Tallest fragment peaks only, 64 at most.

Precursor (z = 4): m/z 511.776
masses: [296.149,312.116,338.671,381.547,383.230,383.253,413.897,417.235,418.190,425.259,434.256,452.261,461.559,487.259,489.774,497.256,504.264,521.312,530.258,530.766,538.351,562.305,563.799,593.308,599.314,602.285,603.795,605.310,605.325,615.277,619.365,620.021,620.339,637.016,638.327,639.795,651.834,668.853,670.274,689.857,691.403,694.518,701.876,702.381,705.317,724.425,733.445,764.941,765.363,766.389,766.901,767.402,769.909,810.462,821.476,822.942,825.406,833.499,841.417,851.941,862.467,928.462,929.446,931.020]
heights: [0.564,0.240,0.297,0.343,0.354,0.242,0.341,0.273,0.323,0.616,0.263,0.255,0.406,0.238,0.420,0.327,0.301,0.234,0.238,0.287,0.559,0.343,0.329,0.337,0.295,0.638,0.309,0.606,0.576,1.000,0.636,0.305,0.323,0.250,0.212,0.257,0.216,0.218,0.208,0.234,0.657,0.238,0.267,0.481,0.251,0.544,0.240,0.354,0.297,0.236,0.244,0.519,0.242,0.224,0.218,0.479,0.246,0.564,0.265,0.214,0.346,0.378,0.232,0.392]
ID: TLQGLEYLHQHWILHR, probability 0.99
PTMs: none
Chemical formula: C95H142N28O23
Explained intensity: 18%
Bond coverage: 8 of 15
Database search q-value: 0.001
Termini: one end was not made by the enzyme
Order not fixed by the main ion series: T1-G4, H9-H11, L14-R16
Peak labels:
  425.259 y3
  538.351 y4
  724.425 y5
  822.942 y12^2
  413.897 y9^3
  563.799 y8^2
  620.339 y9^2
  701.876 y10^2
  766.389 y11^2
  521.312 y4-NH3
  651.834 b11-H2O^2

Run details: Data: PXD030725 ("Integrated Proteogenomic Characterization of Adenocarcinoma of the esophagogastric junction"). Source species: Homo sapiens. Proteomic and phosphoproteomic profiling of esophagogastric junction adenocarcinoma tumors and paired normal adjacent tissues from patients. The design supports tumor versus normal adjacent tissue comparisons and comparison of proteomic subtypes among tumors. Recorded for this sample: material: esophagogastric junction tissue. Enzyme used for proteolysis: trypsin. Measurements were performed with autoflex as the instrument.